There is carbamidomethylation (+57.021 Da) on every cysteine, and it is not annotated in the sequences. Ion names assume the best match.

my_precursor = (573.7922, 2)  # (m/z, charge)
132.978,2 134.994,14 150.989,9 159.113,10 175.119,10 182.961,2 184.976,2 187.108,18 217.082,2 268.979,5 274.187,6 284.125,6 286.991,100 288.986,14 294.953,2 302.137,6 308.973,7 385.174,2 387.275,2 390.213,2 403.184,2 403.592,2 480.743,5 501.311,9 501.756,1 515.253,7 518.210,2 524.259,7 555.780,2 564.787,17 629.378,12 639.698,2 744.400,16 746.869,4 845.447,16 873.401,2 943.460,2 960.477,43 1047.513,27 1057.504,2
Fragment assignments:
y8: 960.48
y9: 1047.51
b2: 187.11
precursor-H2O^2: 564.79
y7: 845.45
y6: 744.40
y5: 629.38
a2: 159.11
y1: 175.12
y4: 501.31
y9^2: 524.26
y9-H2O^2: 515.25
y2: 274.19
b3: 302.14
b3-H2O: 284.13
y8^2: 480.74
b5: 518.21
b4: 403.18
b8: 873.40
y3: 387.28
internal DT: 217.08
y8-NH3: 943.46
b4-H2O: 385.17
Best match: VSDTDQNLVR [99%]
Modified residues: none
Source protein: PiggyBac transposable element-derived protein 1 (PGBD1, Q96JS3)
Order taken from the database: none

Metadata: The sample is from Homo sapiens. Frag. method: HCD.